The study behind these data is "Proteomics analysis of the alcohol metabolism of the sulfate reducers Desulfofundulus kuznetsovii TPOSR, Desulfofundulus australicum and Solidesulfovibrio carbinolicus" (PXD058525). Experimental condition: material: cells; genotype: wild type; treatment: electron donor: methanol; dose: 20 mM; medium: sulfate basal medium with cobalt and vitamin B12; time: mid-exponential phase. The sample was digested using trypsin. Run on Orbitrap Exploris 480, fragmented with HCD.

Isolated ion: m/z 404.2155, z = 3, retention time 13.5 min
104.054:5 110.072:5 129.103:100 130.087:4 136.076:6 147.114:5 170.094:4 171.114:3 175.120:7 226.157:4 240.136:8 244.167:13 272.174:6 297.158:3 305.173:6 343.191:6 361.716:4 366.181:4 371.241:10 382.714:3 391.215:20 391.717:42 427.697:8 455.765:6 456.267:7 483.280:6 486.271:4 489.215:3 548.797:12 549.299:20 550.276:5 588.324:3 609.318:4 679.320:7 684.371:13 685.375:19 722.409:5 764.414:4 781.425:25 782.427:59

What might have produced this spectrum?
#1 NMKDIHDIPK [99%]

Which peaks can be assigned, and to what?
mz,ion
129.103,y1-H2O
244.167,y2
548.797,y9++
427.697,b7++
305.173,y5++
483.280,y8++
147.114,y1
110.072,immonium H
104.054,immonium M
361.716,y6++
226.157,y2-H2O
130.087,y1-NH3
489.215,b4
Probably mixed in: IGEKPPTDVPR (3+, m/z 403.56): b2 171.114, y1 175.120, y2 272.174, y3 371.241, y4 486.271, y6 684.371, y7 781.425